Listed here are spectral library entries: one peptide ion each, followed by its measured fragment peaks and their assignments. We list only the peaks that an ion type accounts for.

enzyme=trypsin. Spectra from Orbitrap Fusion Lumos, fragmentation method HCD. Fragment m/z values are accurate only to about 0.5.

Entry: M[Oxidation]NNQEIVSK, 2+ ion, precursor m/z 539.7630
216.1 29 y2-H2O
234.1 100 y2 or a2
244.1 44 b2-H2O
262.2 46 b2
333.2 79 y3
359.1 23 b3-NH3
376.3 25 b3
446.3 60 y4
575.4 45 y5
633.3 23 b5
686.4 22 y6-NH3
703.5 54 y6
800.5 29 y7-NH3
817.5 60 y7
931.5 27 y8
932.5 25 b8
Confidence: firm, 99%

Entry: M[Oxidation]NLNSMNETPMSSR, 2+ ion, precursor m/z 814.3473
175.1 67 y1
244.2 69 y2-H2O or b2-H2O
262.1 61 b2 or y2
357.2 41 b3-H2O
375.2 52 b3
577.3 100 y5
578.3 41 y5 isotope
678.4 57 y6
921.4 53 y8
922.4 40 y8 isotope
1052.6 41 y9
1139.5 68 y10
1140.5 62 y10 isotope
1253.6 70 y11
1254.6 61 y11 isotope
Confidence: firm, 99%